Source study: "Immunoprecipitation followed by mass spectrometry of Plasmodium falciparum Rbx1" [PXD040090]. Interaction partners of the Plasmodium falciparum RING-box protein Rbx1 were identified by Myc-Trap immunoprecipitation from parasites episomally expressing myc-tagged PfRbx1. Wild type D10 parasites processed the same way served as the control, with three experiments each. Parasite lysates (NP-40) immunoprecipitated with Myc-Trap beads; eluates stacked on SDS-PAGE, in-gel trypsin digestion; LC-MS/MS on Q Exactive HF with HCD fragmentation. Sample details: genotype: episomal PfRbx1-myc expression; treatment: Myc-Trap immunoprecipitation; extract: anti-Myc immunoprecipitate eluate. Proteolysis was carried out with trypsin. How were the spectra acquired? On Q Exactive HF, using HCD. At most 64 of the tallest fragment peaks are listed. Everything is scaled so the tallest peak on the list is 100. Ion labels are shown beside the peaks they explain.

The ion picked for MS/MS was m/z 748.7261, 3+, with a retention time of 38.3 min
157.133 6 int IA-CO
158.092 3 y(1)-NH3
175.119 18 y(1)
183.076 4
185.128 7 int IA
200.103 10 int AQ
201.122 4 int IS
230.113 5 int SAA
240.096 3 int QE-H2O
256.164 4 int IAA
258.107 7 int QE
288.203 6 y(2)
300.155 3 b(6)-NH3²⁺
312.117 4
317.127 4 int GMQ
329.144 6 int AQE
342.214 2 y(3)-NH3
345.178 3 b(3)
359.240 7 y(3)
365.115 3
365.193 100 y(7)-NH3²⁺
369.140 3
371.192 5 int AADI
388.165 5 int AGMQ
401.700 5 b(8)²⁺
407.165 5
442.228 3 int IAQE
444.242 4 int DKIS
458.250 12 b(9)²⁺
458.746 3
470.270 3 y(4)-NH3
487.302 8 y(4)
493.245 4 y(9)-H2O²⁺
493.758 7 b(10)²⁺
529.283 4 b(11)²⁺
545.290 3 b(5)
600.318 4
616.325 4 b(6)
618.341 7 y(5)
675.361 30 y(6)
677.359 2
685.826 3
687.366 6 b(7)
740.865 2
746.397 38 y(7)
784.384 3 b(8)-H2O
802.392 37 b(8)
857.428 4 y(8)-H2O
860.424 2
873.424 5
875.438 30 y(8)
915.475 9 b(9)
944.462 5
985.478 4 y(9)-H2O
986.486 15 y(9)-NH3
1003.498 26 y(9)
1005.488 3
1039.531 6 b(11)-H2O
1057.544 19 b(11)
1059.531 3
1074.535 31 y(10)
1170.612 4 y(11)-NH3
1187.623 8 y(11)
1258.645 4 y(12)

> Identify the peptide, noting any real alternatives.
TDKISAADIAAIAQEAGMQAIR (99%)

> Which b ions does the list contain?
b3, b5, b6, b7, b8, b9, b10 and b11.